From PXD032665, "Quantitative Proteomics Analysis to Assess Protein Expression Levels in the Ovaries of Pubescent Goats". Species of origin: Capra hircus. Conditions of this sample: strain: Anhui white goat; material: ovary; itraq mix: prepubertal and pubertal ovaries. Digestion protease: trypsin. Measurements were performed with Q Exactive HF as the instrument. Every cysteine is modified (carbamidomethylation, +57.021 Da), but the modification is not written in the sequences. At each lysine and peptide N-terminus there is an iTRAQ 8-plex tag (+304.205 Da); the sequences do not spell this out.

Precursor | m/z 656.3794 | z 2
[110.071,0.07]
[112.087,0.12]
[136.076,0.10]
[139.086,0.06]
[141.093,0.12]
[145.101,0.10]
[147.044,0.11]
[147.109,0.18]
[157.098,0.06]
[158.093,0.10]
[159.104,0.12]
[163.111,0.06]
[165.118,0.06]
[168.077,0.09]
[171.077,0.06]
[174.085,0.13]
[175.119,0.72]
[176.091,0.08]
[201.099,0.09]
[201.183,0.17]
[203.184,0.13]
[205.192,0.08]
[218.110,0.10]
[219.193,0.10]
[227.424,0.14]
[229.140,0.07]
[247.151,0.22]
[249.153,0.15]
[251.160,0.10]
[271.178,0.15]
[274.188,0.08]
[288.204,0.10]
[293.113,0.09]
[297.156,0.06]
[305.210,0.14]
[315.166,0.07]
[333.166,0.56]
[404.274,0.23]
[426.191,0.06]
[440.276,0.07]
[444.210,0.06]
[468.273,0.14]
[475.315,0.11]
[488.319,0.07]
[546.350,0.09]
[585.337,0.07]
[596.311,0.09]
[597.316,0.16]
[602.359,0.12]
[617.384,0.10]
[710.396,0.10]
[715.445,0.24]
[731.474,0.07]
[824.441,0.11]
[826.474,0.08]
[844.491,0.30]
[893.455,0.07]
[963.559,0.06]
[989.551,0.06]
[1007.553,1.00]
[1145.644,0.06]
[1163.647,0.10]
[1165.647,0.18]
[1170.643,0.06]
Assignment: YEINSLIR - 0.99
Modifications: only the fixed ones; Theoretical neutral mass: 1310.7501 Da; Explained intensity: 36%; Bonds covered: 6 of 7; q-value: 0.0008; Neutral mass: 1310.744 Da; Residues whose order the peaks leave open: S5-L6
Annotated peaks:
[110.071,0.07] none
[112.087,0.12] imm R-NH3
[136.076,0.10] imm Y
[139.086,0.06] none
[141.093,0.12] none
[145.101,0.10] none
[147.044,0.11] none
[147.109,0.18] none
[157.098,0.06] none
[158.093,0.10] y1-NH3
[159.104,0.12] none
[163.111,0.06] none
[165.118,0.06] none
[168.077,0.09] none
[171.077,0.06] none
[174.085,0.13] none
[175.119,0.72] y1
[176.091,0.08] none
[201.099,0.09] none
[201.183,0.17] none
[203.184,0.13] none
[205.192,0.08] none
[218.110,0.10] none
[219.193,0.10] none
[227.424,0.14] none
[229.140,0.07] none
[247.151,0.22] none
[249.153,0.15] none
[251.160,0.10] none
[271.178,0.15] y2-NH3
[274.188,0.08] none
[288.204,0.10] y2
[293.113,0.09] none
[297.156,0.06] internal INS-H2O
[305.210,0.14] intact tag
[315.166,0.07] internal INS
[333.166,0.56] none
[404.274,0.23] none
[426.191,0.06] none
[440.276,0.07] a1
[444.210,0.06] internal EINS
[468.273,0.14] b1
[475.315,0.11] none
[488.319,0.07] y4
[546.350,0.09] none
[585.337,0.07] y5-NH3
[596.311,0.09] none
[597.316,0.16] b2
[602.359,0.12] y5
[617.384,0.10] none
[710.396,0.10] b3
[715.445,0.24] y6
[731.474,0.07] none
[824.441,0.11] b4
[826.474,0.08] y7-H2O
[844.491,0.30] y7
[893.455,0.07] b5-H2O
[963.559,0.06] none
[989.551,0.06] none
[1007.553,1.00] none
[1145.644,0.06] none
[1163.647,0.10] none
[1165.647,0.18] none
[1170.643,0.06] none